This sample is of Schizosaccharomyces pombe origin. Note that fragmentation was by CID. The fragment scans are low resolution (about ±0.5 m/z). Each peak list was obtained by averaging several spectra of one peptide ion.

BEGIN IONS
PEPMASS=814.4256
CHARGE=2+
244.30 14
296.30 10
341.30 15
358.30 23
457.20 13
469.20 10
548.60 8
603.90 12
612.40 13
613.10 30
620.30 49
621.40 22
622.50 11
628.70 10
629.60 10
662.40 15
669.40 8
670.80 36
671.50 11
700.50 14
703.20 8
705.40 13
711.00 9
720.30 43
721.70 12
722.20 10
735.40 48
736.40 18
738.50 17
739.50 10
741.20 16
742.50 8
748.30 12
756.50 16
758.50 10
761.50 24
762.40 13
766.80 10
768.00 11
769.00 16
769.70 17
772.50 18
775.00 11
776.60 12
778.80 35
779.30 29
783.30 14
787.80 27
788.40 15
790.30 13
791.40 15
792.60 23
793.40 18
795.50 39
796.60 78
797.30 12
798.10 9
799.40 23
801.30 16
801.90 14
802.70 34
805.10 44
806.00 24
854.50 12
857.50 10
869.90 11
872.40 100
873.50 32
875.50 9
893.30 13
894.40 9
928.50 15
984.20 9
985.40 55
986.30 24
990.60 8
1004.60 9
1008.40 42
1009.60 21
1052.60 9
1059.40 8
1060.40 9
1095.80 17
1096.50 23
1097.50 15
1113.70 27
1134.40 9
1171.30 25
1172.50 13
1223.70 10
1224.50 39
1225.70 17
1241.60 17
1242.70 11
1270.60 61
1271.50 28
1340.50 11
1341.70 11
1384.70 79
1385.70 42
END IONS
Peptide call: STVVQQLHDYVNPK
Conf.: very strong, 99%
PTMs: none
Molecular formula: C72H114N20O23
Monoisotopic mass: 1626.8366 Da
Bond coverage: 11 of 13
Source protein: Ribonucleoside-diphosphate reductase large chain (cdc22, P36602)
Protein positions: 95-108
Peak annotations:
ion	m/z
y2	244.30
y3	358.30
y4	457.20
y5	620.30
y5 M+1	621.40
y11^2	670.80
y12^2	720.30
y6	735.40
y6 M+1	736.40
b7	756.50
p-18^2	805.10
y7	872.40
y7 M+1	873.50
b8-18	875.50
b8	893.30
b8 M+1	894.40
y8	985.40
y8 M+1	986.30
b9-18	990.60
b9	1008.40
b9 M+1	1009.60
y9	1113.70
y10	1241.60
y10 M+1	1242.70
b11	1270.60
b11 M+1	1271.50
y11	1340.50
y11 M+1	1341.70
b12	1384.70
b12 M+1	1385.70